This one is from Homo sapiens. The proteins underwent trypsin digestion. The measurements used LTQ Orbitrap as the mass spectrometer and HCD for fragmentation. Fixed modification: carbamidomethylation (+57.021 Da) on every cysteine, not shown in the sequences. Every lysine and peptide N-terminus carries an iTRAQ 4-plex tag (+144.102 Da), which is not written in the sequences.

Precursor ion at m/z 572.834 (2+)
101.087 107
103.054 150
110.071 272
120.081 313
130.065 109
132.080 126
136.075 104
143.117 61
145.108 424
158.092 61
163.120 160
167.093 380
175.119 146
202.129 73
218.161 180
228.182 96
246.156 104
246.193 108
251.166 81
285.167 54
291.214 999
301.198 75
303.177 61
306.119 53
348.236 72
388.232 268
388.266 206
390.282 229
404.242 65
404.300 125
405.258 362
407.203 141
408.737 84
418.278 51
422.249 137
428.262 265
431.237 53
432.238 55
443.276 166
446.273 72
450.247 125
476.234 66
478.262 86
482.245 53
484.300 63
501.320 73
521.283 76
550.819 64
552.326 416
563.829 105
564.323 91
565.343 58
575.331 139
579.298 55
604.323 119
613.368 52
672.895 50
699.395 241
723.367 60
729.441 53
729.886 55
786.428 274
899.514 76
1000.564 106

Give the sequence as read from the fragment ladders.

The precursor sits at m/z 572.834 with charge 2+, so the neutral mass is 1143.653 Da.

y ladder, starting at 19.018 for water plus a proton, read from the C-terminus:
y1 291.214: +272.196 = K(+144.10)
y2 405.258: +114.044 = N
y3 552.326: +147.068 = F
y4 699.395: +147.069 = F
y5 786.428: +87.033 = S
y6 899.514: +113.086 = L/I
From the final y ion to the full peptide (MH+): 245.15 = T with the terminal +144.10

b ions read from the N-terminal end; the starting point is a proton (1.007):
b1 246.156: +245.149 = T with the terminal +144.10
b3 446.273: +200.117 = a gap, perhaps L/I + S, or T + V

The matched sequence, TLSFFNK, has a theoretical mass of 1143.653 Da. The steps do not tell L from I, so the letters chosen there are not shown by the ladders.

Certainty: near certain
Assigned peaks: 291.214 [y1], 145.108 [tag ion], 552.326 [y3], 405.258 [y2], 120.081 [imm F], 786.428 [y5], 388.232 [y2-NH3], 428.262 [b3-H2O], 699.395 [y4], 218.161 [a1], 575.331 [b4-H2O], 563.829 [precursor-H2O 2+], 246.156 [b1], 564.323 [precursor-NH3 2+], 899.514 [y6], 446.273 [b3], 418.278 [a3]